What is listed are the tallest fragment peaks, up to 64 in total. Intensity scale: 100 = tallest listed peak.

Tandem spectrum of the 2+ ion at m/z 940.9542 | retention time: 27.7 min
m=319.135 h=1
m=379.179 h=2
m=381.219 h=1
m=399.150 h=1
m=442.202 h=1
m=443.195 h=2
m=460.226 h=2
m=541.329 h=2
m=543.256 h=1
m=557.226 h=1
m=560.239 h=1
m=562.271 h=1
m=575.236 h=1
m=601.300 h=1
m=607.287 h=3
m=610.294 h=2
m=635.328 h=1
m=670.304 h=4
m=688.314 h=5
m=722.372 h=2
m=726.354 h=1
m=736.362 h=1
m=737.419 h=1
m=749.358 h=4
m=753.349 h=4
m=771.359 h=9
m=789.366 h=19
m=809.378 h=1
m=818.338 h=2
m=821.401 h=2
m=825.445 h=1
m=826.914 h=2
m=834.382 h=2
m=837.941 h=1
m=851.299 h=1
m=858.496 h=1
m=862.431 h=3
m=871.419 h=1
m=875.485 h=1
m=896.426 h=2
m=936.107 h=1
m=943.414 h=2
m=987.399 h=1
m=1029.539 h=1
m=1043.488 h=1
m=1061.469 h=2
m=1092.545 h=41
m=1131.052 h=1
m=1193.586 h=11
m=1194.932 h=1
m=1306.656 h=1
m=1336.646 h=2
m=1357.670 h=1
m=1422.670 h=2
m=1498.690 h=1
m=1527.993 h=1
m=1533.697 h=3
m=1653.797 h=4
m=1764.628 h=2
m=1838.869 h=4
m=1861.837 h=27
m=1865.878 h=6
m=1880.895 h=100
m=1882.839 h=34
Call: SAATEDLTPSSTILDGM(+15.99)R, highly likely, 90%
Modified residues: oxidation on M17; Cleavages seen: 5 of 17; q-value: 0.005; Observed mass: 1879.894 Da
Identified fragments:
m=319.135 h=1 <none>
m=379.179 h=2 <y3>
m=381.219 h=1 <none>
m=399.150 h=1 <none>
m=442.202 h=1 <b5-H2O>
m=443.195 h=2 <none>
m=460.226 h=2 <none>
m=541.329 h=2 <none>
m=543.256 h=1 <none>
m=557.226 h=1 <b6-H2O>
m=560.239 h=1 <none>
m=562.271 h=1 <none>
m=575.236 h=1 <b6>
m=601.300 h=1 <none>
m=607.287 h=3 <y5>
m=610.294 h=2 <none>
m=635.328 h=1 <none>
m=670.304 h=4 <b7-H2O>
m=688.314 h=5 <b7>
m=722.372 h=2 <none>
m=726.354 h=1 <none>
m=736.362 h=1 <none>
m=737.419 h=1 <none>
m=749.358 h=4 <none>
m=753.349 h=4 <none>
m=771.359 h=9 <b8-H2O>
m=789.366 h=19 <b8>
m=809.378 h=1 <none>
m=818.338 h=2 <none>
m=821.401 h=2 <none>
m=825.445 h=1 <none>
m=826.914 h=2 <none>
m=834.382 h=2 <none>
m=837.941 h=1 <none>
m=851.299 h=1 <none>
m=858.496 h=1 <none>
m=862.431 h=3 <none>
m=871.419 h=1 <none>
m=875.485 h=1 <none>
m=896.426 h=2 <none>
m=936.107 h=1 <none>
m=943.414 h=2 <none>
m=987.399 h=1 <none>
m=1029.539 h=1 <none>
m=1043.488 h=1 <none>
m=1061.469 h=2 <none>
m=1092.545 h=41 <y10>
m=1131.052 h=1 <none>
m=1193.586 h=11 <y11>
m=1194.932 h=1 <none>
m=1306.656 h=1 <y12>
m=1336.646 h=2 <none>
m=1357.670 h=1 <none>
m=1422.670 h=2 <none>
m=1498.690 h=1 <none>
m=1527.993 h=1 <none>
m=1533.697 h=3 <y14-NH3>
m=1653.797 h=4 <none>
m=1764.628 h=2 <none>
m=1838.869 h=4 <none>
m=1861.837 h=27 <none>
m=1865.878 h=6 <none>
m=1880.895 h=100 <parent>
m=1882.839 h=34 <none>

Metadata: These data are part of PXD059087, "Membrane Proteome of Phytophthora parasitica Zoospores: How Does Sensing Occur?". The sample comes from Phytophthora nicotianae. Sample conditions: material: zoospore flagella membrane fraction; time: zoospore stage; medium: V8 liquid medium, then 2% water agar for 7 days, zoospores released in water; extract: membrane-enriched (Mem-PER), SDS-PAGE gel band in-gel tryptic digest. Peptides were generated by digestion with trypsin. Mass spectrometer: timsTOF Pro.